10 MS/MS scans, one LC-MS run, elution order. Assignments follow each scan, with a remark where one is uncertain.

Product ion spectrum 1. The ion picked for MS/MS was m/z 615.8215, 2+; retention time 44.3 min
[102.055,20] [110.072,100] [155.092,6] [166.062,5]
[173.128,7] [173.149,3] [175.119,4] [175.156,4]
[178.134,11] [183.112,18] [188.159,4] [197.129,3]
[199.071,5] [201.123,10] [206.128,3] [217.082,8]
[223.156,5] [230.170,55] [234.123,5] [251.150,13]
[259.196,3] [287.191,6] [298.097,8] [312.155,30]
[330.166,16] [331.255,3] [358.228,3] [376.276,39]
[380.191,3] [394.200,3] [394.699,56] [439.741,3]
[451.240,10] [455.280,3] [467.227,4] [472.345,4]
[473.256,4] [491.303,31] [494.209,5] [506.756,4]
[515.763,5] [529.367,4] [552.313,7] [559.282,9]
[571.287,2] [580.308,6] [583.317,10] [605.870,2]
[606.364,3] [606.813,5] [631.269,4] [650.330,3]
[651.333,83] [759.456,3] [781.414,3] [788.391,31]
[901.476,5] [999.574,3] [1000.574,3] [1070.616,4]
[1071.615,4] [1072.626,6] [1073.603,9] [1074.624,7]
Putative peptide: LSELHC[Carbamidomethyl]DK[TMT6plex]
Certainty: 99%
Modifications: carbamidomethylation on C6 and a TMT 6/10/11-plex tag on K8
Theoretical neutral mass: 1229.6277 Da
Intensity explained: 79%
Measured neutral mass: 1229.628 Da
Order taken from the database: none
Matched peaks:
376.276 → y1 +K[TMT6plex]
491.303 → y2 +D
651.333 → y3 +C[Carbamidomethyl]
788.391 → y4 +H
394.699 → y4++
901.476 → y5 +L
451.240 → y5++
515.763 → y6++ +E
559.282 → y7++ +S
201.123 → b2 +LS
330.166 → b3 +E
580.308 → b5 +LH
506.756 → y6-H2O++
183.112 → b2-H2O
312.155 → b3-H2O
173.128 → a2
552.313 → a5
606.813 → parent-H2O++
199.071 → SE-H2O internal
217.082 → SE internal
223.156 → LH-CO internal
251.150 → LH internal
298.097 → HC[Carbamidomethyl] internal
380.191 → ELH internal
467.227 → SELH internal
102.055 → immonium E
110.072 → immonium H
230.170 → tag ion

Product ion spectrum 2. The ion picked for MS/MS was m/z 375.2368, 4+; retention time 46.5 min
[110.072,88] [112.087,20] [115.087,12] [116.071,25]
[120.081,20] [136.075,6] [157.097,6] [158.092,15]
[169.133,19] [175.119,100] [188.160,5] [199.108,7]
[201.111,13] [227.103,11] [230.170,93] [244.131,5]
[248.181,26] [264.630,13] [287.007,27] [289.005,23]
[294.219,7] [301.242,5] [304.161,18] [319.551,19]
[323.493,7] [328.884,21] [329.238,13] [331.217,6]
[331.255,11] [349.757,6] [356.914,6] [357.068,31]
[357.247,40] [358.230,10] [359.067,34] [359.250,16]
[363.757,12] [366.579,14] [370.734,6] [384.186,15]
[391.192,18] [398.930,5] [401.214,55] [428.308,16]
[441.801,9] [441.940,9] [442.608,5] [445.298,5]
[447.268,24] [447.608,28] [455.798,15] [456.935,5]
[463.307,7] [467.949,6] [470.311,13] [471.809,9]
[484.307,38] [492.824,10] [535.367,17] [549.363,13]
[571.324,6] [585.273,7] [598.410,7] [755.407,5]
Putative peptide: [TMT6plex]-K[TMT6plex]RPSGIPER
Certainty: 99%
Modifications: a TMT 6/10/11-plex tag on the N-terminus and a TMT 6/10/11-plex tag on K1
Theoretical neutral mass: 1496.9193 Da
Intensity explained: 42%
Measured neutral mass: 1496.918 Da
Order taken from the database: P3-S4
Matched peaks:
175.119 → y1 +R
304.161 → y2 +E
401.214 → y3 +P
201.111 → y3++
571.324 → y5 +GI
755.407 → y7 +PS
294.219 → b1++ +[TMT6plex]-K[TMT6plex]
492.824 → b5++
328.884 → b5+++
549.363 → b6++ +I
366.579 → b6+++
398.930 → b7+++ +P
441.940 → b8+++ +E
158.092 → y1-NH3
384.186 → y3-NH3
363.757 → b2-NH3++
455.798 → b4-NH3++
484.307 → b5-NH3++
370.734 → parent-H2O++++
112.087 → immonium R-NH3
230.170 → tag ion

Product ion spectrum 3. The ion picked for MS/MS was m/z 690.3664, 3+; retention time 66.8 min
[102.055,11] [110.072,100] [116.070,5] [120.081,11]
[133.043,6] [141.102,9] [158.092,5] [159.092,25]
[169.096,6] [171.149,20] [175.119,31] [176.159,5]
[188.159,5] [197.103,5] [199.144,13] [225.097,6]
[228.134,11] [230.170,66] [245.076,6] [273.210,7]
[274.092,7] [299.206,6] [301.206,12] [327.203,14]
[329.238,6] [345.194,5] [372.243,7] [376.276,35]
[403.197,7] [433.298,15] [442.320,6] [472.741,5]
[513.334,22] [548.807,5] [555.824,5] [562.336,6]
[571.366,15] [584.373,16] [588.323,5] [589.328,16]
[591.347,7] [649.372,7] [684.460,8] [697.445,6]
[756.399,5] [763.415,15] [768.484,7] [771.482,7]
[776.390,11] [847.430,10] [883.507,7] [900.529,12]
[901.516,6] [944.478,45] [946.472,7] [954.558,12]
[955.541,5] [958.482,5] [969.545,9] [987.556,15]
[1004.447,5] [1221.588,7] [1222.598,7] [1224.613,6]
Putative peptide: [TMT6plex]-VLELSESHPASGEQTVR isolated at M+1
Certainty: 99%
Modifications: a TMT 6/10/11-plex tag on the N-terminus
Theoretical neutral mass: 2067.0799 Da
Intensity explained: 45%
Measured neutral mass: 2068.077 Da (M+1 peak)
Order taken from the database: S11-V16
Matched peaks:
175.119 → y1 +R
776.390 → y7
847.430 → y8 +A
944.478 → y9 +P
472.741 → y9++
329.238 → b1 +[TMT6plex]-V
442.320 → b2 +L
571.366 → b3 +E
684.460 → b4 +L
771.482 → b5 +S
900.529 → b6 +E
987.556 → b7 +S
158.092 → y1-NH3
969.545 → b7-H2O
102.055 → immonium E
110.072 → immonium H
230.170 → tag ion

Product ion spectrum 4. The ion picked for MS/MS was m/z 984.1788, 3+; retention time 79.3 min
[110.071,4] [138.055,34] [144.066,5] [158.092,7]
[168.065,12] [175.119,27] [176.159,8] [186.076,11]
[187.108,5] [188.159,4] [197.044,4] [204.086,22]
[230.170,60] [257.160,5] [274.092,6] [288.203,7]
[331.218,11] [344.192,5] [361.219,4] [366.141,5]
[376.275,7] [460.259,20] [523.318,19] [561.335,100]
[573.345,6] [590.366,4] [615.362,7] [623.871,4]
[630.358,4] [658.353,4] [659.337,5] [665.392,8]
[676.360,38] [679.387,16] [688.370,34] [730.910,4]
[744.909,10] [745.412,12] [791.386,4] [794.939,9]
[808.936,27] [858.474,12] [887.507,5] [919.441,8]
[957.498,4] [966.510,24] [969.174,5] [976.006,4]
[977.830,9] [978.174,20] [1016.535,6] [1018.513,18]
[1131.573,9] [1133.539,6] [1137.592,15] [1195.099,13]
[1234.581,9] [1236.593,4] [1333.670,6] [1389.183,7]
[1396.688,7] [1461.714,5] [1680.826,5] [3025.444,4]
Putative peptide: [TMT6plex]-TEIDK[TMT6plex]PSQMQVTDVQDN[Deamidated]SISVR isolated at M+1
Certainty: 90%
Modifications: a TMT 6/10/11-plex tag on the N-terminus, a TMT 6/10/11-plex tag on K5 and deamidation on N17
Theoretical neutral mass: 2948.5167 Da
Intensity explained: 73%
Measured neutral mass: 2949.515 Da (M+1 peak)
Order taken from the database: P6-S7, S18-I19, S20-V21
Matched peaks:
175.119 → y1 +R
361.219 → y3 +SV
561.335 → y5 +SI
676.360 → y6 +N[Deamidated]
791.386 → y7 +D
919.441 → y8 +Q
1018.513 → y9 +V
1133.539 → y10 +D
1234.581 → y11 +T
1333.670 → y12 +V
1461.714 → y13 +Q
1131.573 → y18++
331.218 → b1 +[TMT6plex]-T
460.259 → b2 +E
573.345 → b3 +I
688.370 → b4 +D
523.318 → b5++ +K[TMT6plex]
615.362 → b7++ +PS
679.387 → b8++ +Q
744.909 → b9++ +M
808.936 → b10++ +Q
858.474 → b11++ +V
966.510 → b13++ +TD
1137.592 → b16++ +VQD
1195.099 → b17++ +N[Deamidated]
158.092 → y1-NH3
257.160 → y2-NH3
344.192 → y3-NH3
658.353 → y6-H2O
659.337 → y6-NH3
957.498 → b13-H2O++
977.830 → parent-H2O+++
978.174 → parent-NH3+++
187.108 → SV internal
230.170 → tag ion
745.412 → b9++ isotope

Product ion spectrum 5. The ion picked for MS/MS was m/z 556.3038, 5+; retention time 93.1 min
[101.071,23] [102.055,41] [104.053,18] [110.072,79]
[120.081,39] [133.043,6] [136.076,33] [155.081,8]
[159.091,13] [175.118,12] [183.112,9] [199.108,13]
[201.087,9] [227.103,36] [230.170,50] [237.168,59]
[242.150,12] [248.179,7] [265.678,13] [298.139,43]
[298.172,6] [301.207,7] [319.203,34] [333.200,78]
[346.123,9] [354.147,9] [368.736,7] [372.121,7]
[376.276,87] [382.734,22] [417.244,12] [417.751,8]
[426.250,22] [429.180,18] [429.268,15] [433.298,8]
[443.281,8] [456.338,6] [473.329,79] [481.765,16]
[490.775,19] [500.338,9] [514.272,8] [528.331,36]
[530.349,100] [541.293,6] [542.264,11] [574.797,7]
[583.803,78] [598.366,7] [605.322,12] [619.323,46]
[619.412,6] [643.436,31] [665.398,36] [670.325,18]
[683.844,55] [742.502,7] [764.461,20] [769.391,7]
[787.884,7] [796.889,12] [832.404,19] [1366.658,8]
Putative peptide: [TMT6plex]-AQVHVSEEGAEPEAMLQVLGPK[TMT6plex]
Certainty: 99%
Modifications: a TMT 6/10/11-plex tag on the N-terminus and a TMT 6/10/11-plex tag on K22
Theoretical neutral mass: 2776.4835 Da
Intensity explained: 83%
Species: Canis lupus
Measured neutral mass: 2776.483 Da
Order taken from the database: E8-G9, P12-E13, M15-Q17
Matched peaks:
376.276 → y1 +K[TMT6plex]
473.329 → y2 +P
237.168 → y2++
530.349 → y3 +G
265.678 → y3++
643.436 → y4 +L
742.502 → y5 +V
301.207 → b1 +[TMT6plex]-A
429.268 → b2 +Q
528.331 → b3 +V
665.398 → b4 +H
333.200 → b4++
764.461 → b5 +V
382.734 → b5++
426.250 → b6++ +S
490.775 → b7++ +E
583.803 → b9++ +EG
619.323 → b10++ +A
683.844 → b11++ +E
796.889 → b13++ +PE
832.404 → b14++ +A
417.244 → b6-H2O++
481.765 → b7-H2O++
574.797 → b9-H2O++
787.884 → b13-H2O++
500.338 → a3
155.081 → GP internal
199.108 → EP-CO internal
201.087 → AE internal
227.103 → EP internal
242.150 → LQ internal
298.139 → AEP internal
346.123 → SEE internal
429.180 → PEAM internal
542.264 → PEAML internal
670.325 → PEAMLQ internal
101.071 → immonium Q
102.055 → immonium E
104.053 → immonium M
110.072 → immonium H
230.170 → tag ion

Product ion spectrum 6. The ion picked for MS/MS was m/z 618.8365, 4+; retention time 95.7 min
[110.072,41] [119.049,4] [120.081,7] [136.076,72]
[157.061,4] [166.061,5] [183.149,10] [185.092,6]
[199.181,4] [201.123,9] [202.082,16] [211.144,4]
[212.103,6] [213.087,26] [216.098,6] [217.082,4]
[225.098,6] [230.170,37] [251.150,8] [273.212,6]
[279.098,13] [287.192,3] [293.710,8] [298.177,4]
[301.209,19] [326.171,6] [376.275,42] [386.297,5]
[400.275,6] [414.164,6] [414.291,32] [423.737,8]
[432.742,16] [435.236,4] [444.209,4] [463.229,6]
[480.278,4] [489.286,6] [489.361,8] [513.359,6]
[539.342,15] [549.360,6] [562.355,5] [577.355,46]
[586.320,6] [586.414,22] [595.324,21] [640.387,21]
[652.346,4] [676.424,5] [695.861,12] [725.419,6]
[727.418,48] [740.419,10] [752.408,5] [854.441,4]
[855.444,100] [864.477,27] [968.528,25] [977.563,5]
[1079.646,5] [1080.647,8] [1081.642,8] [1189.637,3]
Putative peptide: [TMT6plex]-ALYYDLISNPDIHSTYK[TMT6plex] isolated at M+1
Certainty: 99%
Modifications: a TMT 6/10/11-plex tag on the N-terminus and a TMT 6/10/11-plex tag on K17
Theoretical neutral mass: 2470.3150 Da
Intensity explained: 83%
Species: Canis lupus
Measured neutral mass: 2471.317 Da (M+1 peak)
Order taken from the database: P10-D11
Matched peaks:
376.275 → y1 +K[TMT6plex]
539.342 → y2 +Y
640.387 → y3 +T
727.418 → y4 +S
864.477 → y5 +H
432.742 → y5++
977.563 → y6 +I
489.286 → y6++
1189.637 → y8 +PD
595.324 → y8++
652.346 → y9++ +N
435.236 → y9+++
695.861 → y10++ +S
752.408 → y11++ +I
301.209 → b1 +[TMT6plex]-A
414.291 → b2 +L
577.355 → b3 +Y
740.419 → b4 +Y
855.444 → b5 +D
968.528 → b6 +L
423.737 → y5-H2O++
480.278 → y6-H2O++
586.320 → y8-H2O++
273.212 → a1
386.297 → a2
549.360 → a3
185.092 → PD-CO internal
201.123 → IS internal
202.082 → SN internal
212.103 → NP internal
213.087 → PD internal
225.098 → HS internal
251.150 → IH internal
279.098 → YD internal
326.171 → PDI internal
414.164 → SNPD internal
463.229 → PDIH internal
110.072 → immonium H
136.076 → immonium Y
230.170 → tag ion

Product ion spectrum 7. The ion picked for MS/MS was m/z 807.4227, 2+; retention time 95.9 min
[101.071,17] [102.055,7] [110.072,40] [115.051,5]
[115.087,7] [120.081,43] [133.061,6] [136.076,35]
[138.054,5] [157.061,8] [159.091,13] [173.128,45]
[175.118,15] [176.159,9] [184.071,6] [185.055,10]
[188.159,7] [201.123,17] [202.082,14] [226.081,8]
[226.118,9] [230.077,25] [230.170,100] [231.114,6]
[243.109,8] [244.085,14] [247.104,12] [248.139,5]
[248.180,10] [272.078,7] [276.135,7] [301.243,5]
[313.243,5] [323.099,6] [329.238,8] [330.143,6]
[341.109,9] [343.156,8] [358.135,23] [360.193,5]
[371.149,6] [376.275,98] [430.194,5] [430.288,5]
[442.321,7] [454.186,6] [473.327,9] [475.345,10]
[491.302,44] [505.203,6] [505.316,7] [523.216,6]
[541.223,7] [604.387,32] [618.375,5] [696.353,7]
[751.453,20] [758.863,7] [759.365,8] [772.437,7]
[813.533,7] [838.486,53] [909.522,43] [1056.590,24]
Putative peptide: SLNDQFASFIDK[TMT6plex]
Certainty: 99%
Modifications: a TMT 6/10/11-plex tag on K12
Theoretical neutral mass: 1612.8300 Da
Intensity explained: 61%
Species: Canis lupus
Measured neutral mass: 1612.831 Da
Order taken from the database: S1-L2, N3-D4
Matched peaks:
376.275 → y1 +K[TMT6plex]
491.302 → y2 +D
604.387 → y3 +I
751.453 → y4 +F
838.486 → y5 +S
909.522 → y6 +A
1056.590 → y7 +F
201.123 → b2 +SL
430.194 → b4 +ND
541.223 → b5-NH3
173.128 → a2
202.082 → ND-CO internal
230.077 → ND internal
248.139 → QF-CO internal
276.135 → QF internal
358.135 → NDQ internal
505.203 → NDQF internal
101.071 → immonium Q
120.081 → immonium F
230.170 → tag ion

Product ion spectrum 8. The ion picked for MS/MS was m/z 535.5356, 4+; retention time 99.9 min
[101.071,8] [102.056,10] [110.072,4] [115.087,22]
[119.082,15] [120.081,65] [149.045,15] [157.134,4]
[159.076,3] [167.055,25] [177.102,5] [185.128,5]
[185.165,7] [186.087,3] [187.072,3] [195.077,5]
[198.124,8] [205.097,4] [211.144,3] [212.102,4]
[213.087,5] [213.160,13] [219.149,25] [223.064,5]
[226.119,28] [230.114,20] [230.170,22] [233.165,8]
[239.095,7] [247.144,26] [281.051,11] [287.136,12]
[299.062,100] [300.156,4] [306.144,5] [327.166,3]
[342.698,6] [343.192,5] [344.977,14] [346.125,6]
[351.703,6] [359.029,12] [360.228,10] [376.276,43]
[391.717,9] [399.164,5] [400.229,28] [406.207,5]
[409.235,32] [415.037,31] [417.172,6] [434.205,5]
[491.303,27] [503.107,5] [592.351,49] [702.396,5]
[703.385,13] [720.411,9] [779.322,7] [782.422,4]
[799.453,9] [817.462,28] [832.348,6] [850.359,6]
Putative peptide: TQGFTEDAIVFLPQTDK[TMT6plex]
Certainty: 99%
Modifications: a TMT 6/10/11-plex tag on K17
Theoretical neutral mass: 2138.1098 Da
Intensity explained: 65%
Measured neutral mass: 2138.113 Da
Order taken from the database: T1-Q2, T5-D7, I9-L12
Matched peaks:
376.276 → y1 +K[TMT6plex]
491.303 → y2 +D
592.351 → y3 +T
720.411 → y4 +Q
817.462 → y5 +P
409.235 → y5++
230.114 → b2 +TQ
287.136 → b3 +G
434.205 → b4 +F
779.322 → b7 +TED
850.359 → b8 +A
702.396 → y4-H2O
703.385 → y4-NH3
351.703 → y4-H2O++
799.453 → y5-H2O
400.229 → y5-H2O++
212.102 → b2-H2O
213.087 → b2-NH3
832.348 → b8-H2O
406.207 → a4
157.134 → AI-CO internal
159.076 → DA-CO internal
177.102 → GF-CO internal
185.128 → AI internal
185.165 → IV-CO internal
186.087 → QG internal
187.072 → DA internal
198.124 → PQ-CO internal
205.097 → GF internal
211.144 → LP internal
213.160 → IV internal
219.149 → VF-CO internal
226.119 → PQ internal
247.144 → VF internal
300.156 → DAI internal
306.144 → GFT internal
327.166 → PQT internal
346.125 → TED internal
360.228 → IVF internal
101.071 → immonium Q
102.056 → immonium E
120.081 → immonium F
230.170 → tag ion

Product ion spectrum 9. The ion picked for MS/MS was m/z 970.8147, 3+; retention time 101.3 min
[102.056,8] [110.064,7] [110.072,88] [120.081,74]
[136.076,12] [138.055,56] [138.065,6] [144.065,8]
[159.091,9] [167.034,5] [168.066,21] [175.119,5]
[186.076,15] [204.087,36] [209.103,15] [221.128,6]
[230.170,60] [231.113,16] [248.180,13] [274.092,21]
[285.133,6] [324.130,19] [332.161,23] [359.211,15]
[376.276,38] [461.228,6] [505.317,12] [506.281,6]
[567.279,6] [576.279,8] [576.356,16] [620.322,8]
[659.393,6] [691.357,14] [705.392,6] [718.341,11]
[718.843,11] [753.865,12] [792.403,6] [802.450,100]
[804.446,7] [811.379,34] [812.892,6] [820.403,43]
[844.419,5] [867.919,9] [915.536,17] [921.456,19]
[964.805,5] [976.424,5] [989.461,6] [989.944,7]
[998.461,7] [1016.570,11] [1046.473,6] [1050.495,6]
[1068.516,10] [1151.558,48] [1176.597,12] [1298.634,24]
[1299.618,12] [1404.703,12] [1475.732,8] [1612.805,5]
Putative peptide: [TMT6plex]-EFNAETFT[Dehydrated]FHADLC[Carbamidomethyl]TLPEAEK[TMT6plex]
Certainty: 90%
Modifications: a TMT 6/10/11-plex tag on the N-terminus, dehydration on T8, carbamidomethylation on C14 and a TMT 6/10/11-plex tag on K21
Theoretical neutral mass: 2909.4311 Da
Intensity explained: 75%
Species: Canis lupus
Measured neutral mass: 2909.422 Da
Order taken from the database: none
Matched peaks:
376.276 → y1 +K[TMT6plex]
505.317 → y2 +E
576.356 → y3 +A
705.392 → y4 +E
802.450 → y5 +P
915.536 → y6 +L
1016.570 → y7 +T
1176.597 → y8 +C[Carbamidomethyl]
1404.703 → y10 +DL
1612.805 → y12 +HA
359.211 → b1 +[TMT6plex]-E
506.281 → b2 +F
620.322 → b3 +N
691.357 → b4 +A
820.403 → b5 +E
921.456 → b6 +T
1068.516 → b7 +F
1151.558 → b8 +T[Dehydrated]
1298.634 → b9 +F
718.341 → b10++ +H
753.865 → b11++ +A
811.379 → b12++ +D
867.919 → b13++ +L
998.461 → b15++ +C[Carbamidomethyl]T
1050.495 → b7-H2O
989.461 → b15-H2O++
989.944 → b15-NH3++
1046.473 → b16-NH3++
792.403 → a5
964.805 → parent-H2O+++
209.103 → HA internal
231.113 → FT[Dehydrated] internal
285.133 → FH internal
324.130 → HAD internal
332.161 → TFT[Dehydrated] internal
102.056 → immonium E
110.072 → immonium H
120.081 → immonium F
230.170 → tag ion
718.843 → b10++ isotope

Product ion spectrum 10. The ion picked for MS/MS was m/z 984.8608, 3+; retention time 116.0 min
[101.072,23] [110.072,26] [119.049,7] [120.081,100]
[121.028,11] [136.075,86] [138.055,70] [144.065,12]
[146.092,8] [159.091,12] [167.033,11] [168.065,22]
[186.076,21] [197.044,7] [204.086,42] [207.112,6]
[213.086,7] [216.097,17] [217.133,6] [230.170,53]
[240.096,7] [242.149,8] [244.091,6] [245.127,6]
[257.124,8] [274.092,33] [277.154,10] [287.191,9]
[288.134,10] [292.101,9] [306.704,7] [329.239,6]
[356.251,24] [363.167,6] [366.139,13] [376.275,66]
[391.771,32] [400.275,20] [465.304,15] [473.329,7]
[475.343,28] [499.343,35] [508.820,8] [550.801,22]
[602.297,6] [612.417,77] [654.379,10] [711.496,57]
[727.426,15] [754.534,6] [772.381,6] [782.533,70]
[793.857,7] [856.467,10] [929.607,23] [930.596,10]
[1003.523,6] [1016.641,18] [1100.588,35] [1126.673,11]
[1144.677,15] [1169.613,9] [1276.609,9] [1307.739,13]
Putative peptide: [TMT6plex]-GLVLIAFSQYLQ[Deamidated]QC[Carbamidomethyl]PFDEHVK[TMT6plex] isolated at M+1
Certainty: 40%
Not ruled out: [TMT6plex]-GLVLIAFSQ[Deamidated]YLQQC[Carbamidomethyl]PFDEHVK[TMT6plex] isolated at M+1 - 35%
Measured neutral mass: 2951.561 Da (M+1 peak)
Matched peaks, taking the likeliest candidate:
376.275 → y1 +K[TMT6plex]
475.343 → y2 +V
306.704 → y3++ +H
856.467 → y5 +DE
1100.588 → y7 +PF
550.801 → y7++
287.191 → b1 +[TMT6plex]-G
400.275 → b2 +L
499.343 → b3 +V
363.167 → FSQ internal
101.072 → immonium Q
110.072 → immonium H
120.081 → immonium F
136.075 → immonium Y
230.170 → tag ion

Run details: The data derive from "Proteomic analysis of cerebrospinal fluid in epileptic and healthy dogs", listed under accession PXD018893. Organism of origin: Canis lupus familiaris. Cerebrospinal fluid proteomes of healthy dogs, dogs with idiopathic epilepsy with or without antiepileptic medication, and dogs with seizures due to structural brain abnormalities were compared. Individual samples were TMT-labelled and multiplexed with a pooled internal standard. Recorded for this sample: material: cerebrospinal fluid. Digestion of the proteins employed trypsin. Analysis was carried out on Q Exactive Plus.